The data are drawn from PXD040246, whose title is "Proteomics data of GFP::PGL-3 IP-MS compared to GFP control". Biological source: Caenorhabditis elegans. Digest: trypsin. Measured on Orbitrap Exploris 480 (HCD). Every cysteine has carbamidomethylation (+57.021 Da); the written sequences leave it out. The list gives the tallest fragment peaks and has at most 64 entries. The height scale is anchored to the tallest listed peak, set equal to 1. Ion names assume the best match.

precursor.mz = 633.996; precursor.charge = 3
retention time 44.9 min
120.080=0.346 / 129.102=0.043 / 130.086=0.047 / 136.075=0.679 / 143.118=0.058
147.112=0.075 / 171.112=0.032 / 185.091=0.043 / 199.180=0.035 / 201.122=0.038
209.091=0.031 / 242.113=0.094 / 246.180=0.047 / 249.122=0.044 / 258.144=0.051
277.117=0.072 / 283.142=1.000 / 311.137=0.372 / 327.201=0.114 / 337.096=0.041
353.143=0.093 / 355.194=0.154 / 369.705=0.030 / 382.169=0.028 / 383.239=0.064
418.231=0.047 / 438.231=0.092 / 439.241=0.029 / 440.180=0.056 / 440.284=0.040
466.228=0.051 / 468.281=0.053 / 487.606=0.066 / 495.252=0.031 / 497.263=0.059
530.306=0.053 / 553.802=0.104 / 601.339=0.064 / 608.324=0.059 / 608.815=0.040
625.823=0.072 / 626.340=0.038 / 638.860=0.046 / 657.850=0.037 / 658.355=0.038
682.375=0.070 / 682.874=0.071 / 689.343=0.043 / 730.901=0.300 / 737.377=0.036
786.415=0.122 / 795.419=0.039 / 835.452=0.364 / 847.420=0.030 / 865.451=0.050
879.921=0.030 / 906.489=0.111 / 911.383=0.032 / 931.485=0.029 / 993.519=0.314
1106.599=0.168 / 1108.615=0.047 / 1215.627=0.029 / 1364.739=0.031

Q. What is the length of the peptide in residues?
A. Its length is 17 residues.

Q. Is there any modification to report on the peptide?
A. None.

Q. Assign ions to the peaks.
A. 147.112 [y1], 246.180 [y2], 383.239 [y3], 530.306 [y4], 601.339 [y5], 369.705 [y6^2+], 835.452 [y7], 418.231 [y7^2+], 906.489 [y8], 993.519 [y9], 497.263 [y9^2+], 1106.599 [y10], 553.802 [y10^2+], 638.860 [y12^2+], 682.375 [y13^2+], 730.901 [y14^2+], 487.606 [y14^3+], 795.419 [y15^2+], 311.137 [b2], 440.180 [b3], 129.102 [y1-H2O], 130.086 [y1-NH3], 786.415 [y15-H2O^2+], 283.142 [a2], 143.118 [int. GL-CO], 171.112 [int. GL], 185.091 [int. PS], 201.122 [int. LS], 242.113 [int. PSG], 249.122 [int. FE-CO], 258.144 [int. SGL], 277.117 [int. FE], 355.194 [int. PSGL], 468.281 [int. PSGLL], 689.343 [int. PHAFHV], 120.080 [Imm-F], 136.075 [Imm-Y], 682.874 [y13^2+ 13C]

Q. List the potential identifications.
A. YFEPSGLLSAPHAFHVK - 0.99